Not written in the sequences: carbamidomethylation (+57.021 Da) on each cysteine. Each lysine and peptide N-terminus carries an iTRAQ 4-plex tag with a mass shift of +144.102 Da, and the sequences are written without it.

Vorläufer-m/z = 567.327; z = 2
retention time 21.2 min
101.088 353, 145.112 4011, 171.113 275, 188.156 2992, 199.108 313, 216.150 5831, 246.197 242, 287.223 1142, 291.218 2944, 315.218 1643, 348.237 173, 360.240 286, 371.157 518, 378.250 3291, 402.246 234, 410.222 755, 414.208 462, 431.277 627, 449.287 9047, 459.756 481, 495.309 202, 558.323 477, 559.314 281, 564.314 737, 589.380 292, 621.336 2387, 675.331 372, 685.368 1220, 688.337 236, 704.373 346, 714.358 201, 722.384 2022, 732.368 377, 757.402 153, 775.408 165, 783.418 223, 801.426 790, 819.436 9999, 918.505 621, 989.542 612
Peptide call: AVPTGDASK
Posterior probability: 90%
Could also be: none close
Modifications: only the fixed ones
Formula: C43[13C]6H84N12[15N]2O16
Calculated monoisotopic mass: 1132.6332 Da
Share of listed intensity explained: 85%
Source protein: Filamin-A (FLNA, P21333)
Residues: 1636-1644
Protein's organism: Homo sapiens
Ions assigned: 171.113 is internal-PT-28 | 188.156 is a1 | 199.108 is internal-PT | 216.150 is b1 | 287.223 is a2 | 291.218 is y1 | 315.218 is b2 | 360.240 is y2-18 | 371.157 is internal-PTGD | 378.250 is y2 | 410.222 is y7(2+) | 431.277 is y3-18 | 449.287 is y3 | 459.756 is y8(2+) | 495.309 is b4-18 | 558.323 is precursor-18(2+) | 564.314 is y4 | 621.336 is y5 | 685.368 is b6 | 704.373 is y6-18 | 722.384 is y6 | 801.426 is y7-18 | 819.436 is y7 | 918.505 is y8

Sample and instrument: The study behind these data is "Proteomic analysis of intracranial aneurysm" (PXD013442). Source species: Homo sapiens. Recorded for this sample: material: brain vessel tissue; groups in itraq mix: control and three intracranial aneurysm subgroups (pooled). The digesting enzyme was trypsin. The spectra come from LTQ Orbitrap, and fragmentation was by HCD.